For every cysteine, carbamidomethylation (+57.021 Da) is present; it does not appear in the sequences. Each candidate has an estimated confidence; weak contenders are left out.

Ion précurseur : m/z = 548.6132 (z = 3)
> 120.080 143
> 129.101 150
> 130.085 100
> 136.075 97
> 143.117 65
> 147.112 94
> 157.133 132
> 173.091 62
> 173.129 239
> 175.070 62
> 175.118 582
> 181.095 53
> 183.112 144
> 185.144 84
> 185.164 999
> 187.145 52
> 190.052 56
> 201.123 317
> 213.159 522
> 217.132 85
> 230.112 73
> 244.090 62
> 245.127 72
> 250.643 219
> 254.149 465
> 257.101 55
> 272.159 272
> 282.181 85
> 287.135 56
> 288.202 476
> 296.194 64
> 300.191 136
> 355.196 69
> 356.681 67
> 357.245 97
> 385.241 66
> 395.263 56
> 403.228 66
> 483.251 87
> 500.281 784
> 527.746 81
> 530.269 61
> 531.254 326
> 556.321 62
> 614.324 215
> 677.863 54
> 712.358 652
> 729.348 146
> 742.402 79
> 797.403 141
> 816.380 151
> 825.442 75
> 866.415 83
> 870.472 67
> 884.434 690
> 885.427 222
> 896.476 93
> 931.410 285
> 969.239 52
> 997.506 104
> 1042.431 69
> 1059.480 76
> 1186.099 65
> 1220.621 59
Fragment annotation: y1 +R 175.118 | y2 +L 288.202 | y3 +D 403.228 | y4 +P 500.281 | y4²⁺ 250.643 | y5 +N 614.324 | y6 +D 729.348 | y7 +S 816.380 | y8 +D 931.410 | b2 +VL 213.159 | b3 +S 300.191 | y4-NH3 483.251 | y9-NH3 1042.431 | b3-H2O 282.181 | b4-H2O 395.263 | a2 185.164 | int. AT 173.091 | int. LS-CO 173.129 | int. LS-H2O 183.112 | int. LS 201.123 | int. TQ 230.112 | int. QD 244.090 | int. SLA-H2O 254.149 | int. SLA 272.159 | int. LSLA 385.241
Peptide: VLSLATQDSDNPDLR, probability 99%
Mods: none | Formula: C68H114N20O27 | Precursor mass error: +0.9 ppm | Matched intensity: 58% | Bonds covered: 10 of 14 | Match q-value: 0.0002 | Neutral mass: 1642.818 Da | Residues the ladder does not order: V1-L2, L4-Q7

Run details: Taxon: Caenorhabditis elegans. Experimental condition: material: embryos; treatment: heat stress (26 °C); extract: GFP-Trap immunoprecipitation. enzyme=trypsin. Tandem mass spectra were obtained on Orbitrap Exploris 480 by means of HCD fragmentation.